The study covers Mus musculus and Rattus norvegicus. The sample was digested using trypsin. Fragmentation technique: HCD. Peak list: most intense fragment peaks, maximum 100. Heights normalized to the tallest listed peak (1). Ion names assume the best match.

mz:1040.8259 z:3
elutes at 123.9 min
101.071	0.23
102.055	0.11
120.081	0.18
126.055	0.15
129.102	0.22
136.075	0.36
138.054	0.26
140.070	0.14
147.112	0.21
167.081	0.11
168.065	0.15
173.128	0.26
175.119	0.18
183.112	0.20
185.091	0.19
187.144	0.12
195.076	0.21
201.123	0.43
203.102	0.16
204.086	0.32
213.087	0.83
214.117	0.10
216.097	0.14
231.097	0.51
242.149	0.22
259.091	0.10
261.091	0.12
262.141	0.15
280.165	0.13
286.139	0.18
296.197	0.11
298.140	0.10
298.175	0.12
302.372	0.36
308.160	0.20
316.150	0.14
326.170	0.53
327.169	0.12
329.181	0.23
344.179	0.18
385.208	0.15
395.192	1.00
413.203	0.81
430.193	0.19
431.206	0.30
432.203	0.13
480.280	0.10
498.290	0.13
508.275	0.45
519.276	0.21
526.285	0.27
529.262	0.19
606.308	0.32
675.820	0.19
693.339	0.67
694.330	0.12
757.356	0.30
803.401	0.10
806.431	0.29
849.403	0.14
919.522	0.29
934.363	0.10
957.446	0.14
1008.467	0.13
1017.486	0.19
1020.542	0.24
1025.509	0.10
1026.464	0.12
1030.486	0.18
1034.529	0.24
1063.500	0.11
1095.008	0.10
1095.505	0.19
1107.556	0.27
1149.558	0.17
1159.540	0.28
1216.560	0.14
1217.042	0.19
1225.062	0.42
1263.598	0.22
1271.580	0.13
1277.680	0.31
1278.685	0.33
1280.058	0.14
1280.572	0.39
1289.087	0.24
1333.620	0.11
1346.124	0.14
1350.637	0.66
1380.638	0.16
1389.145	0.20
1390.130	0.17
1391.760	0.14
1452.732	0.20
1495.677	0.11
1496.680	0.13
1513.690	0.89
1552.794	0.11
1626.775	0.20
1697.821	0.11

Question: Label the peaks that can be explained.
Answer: 147.112 [y1] | 262.141 [y2] | 519.276 [y4] | 606.308 [y5] | 693.339 [y6] | 806.431 [y7] | 919.522 [y8] | 1034.529 [y9] | 1149.558 [y10] | 1263.598 [y11] | 1350.637 [y12] | 675.820 [y12^2] | 1513.690 [y13] | 757.356 [y13^2] | 1626.775 [y14] | 1697.821 [y15] | 849.403 [y15^2] | 1030.486 [y18^2] | 1095.008 [y19^2] | 1159.540 [y20^2] | 1225.062 [y21^2] | 1289.087 [y22^2] | 1389.145 [y24^2] | 231.097 [b2] | 344.179 [b3] | 431.206 [b4] | 803.401 [b7] | 129.102 [y1-H2O] | 395.192 [y7-NH3^2] | 1017.486 [y9-NH3] | 1333.620 [y12-NH3] | 1495.677 [y13-H2O] | 1496.680 [y13-NH3] | 1216.560 [y21-NH3^2] | 1280.058 [y22-H2O^2] | 1280.572 [y22-NH3^2] | 1380.638 [y24-NH3^2] | 213.087 [b2-H2O] | 326.170 [b3-H2O] | 413.203 [b4-H2O] | 526.285 [b5-H2O] | 102.055 [a1] | 203.102 [a2] | 173.128 [internal-IS-CO] | 183.112 [internal-IS-H2O] | 201.123 [internal-IS] | 216.097 [internal-NT] | 242.149 [internal-LQ] | 259.091 [internal-EE] | 261.091 [internal-ME] | 329.181 [internal-SLQ] | 432.203 [internal-SSKE] | 101.071 [imm Q] | 120.081 [imm F] | 136.075 [imm Y] | 327.169 [b3-H2O+i] | 1095.505 [y19^2+i] | 1217.042 [y21-NH3^2+i]

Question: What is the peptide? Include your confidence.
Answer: ETISLQMEEFNTAIYSNDDLLSSKEDK
Match confidence: near certain, 99%
Other candidates: none

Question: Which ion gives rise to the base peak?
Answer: m/z 395.192 is identified as y7-NH3^2, representing the last 7 residues (LSSKEDK), charge 2+ after loss of ammonia.

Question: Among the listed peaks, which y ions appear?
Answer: y1, y2, y4, y5, y6, y7, y8, y9, y10, y11, y12, y13, y14, y15, y18, y19, y20, y21, y22 and y24.